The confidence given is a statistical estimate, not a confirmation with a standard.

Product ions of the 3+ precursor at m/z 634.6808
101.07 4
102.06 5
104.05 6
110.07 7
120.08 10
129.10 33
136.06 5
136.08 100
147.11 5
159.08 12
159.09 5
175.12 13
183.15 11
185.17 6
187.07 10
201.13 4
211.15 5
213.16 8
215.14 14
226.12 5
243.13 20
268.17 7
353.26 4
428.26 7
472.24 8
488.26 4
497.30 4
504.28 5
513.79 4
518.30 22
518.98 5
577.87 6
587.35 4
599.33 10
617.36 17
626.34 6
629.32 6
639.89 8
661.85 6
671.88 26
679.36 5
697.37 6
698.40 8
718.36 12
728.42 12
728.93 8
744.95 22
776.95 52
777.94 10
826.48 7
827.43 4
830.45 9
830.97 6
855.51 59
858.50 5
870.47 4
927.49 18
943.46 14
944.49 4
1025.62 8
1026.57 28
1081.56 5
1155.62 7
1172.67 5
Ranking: {"DAYPLGLM[Oxidation]AVPEKQVVR": "90%"}
Modifications: oxidation on M8 | Elemental formula: C85H140N22O25S | Calculated mass: 1901.0081 Da | Error: +6.6 ppm | Share of listed intensity explained: 52% | Bond coverage: 7 of 16 | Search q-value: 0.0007 | From protein: Phenylacetate-coenzyme A ligase (SAMN02745219_00225, A0A1M6APC6) | Protein positions: 73-89 | Precursor neutral mass: 1901.021 Da | Residues the ladder does not order: D1-A2, G6-M8, A9-V10, P11-V16
Peak labels: 136.08 imm(Y), 855.51 y(7), 776.95 y(14)(2+), 671.88 y(12)(2+), 518.30 y(14)(3+), 744.95 y(14)-CH4SO(2+), 175.12 y(1), 728.42 y(13)(2+), 159.08 a(2), 183.15 int(PL-CO), 599.33 int(PLGLM[Oxidation]A), 187.07 b(2), 1025.62 y(9), 428.26 y(7)(2+), 268.17 int(PLG), 1155.62 y(10)-NH3, 104.05 imm(M), 102.06 imm(E), 211.15 int(PL), 101.07 imm(Q)

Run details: Organism(s): Desulfofundulus sp. TPOSR. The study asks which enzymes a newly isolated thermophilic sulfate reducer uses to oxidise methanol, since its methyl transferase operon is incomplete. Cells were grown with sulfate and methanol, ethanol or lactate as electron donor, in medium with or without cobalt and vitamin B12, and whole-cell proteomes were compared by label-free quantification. The sample: strain: TPOSR (DSM 110707); genome: GCF_011393055.1; material: cells; treatment: lactate (20 mM) as electron donor; time: mid-exponential phase. The digest was prepared with trypsin. Fragment spectra were generated by HCD and measured on Orbitrap Exploris 480.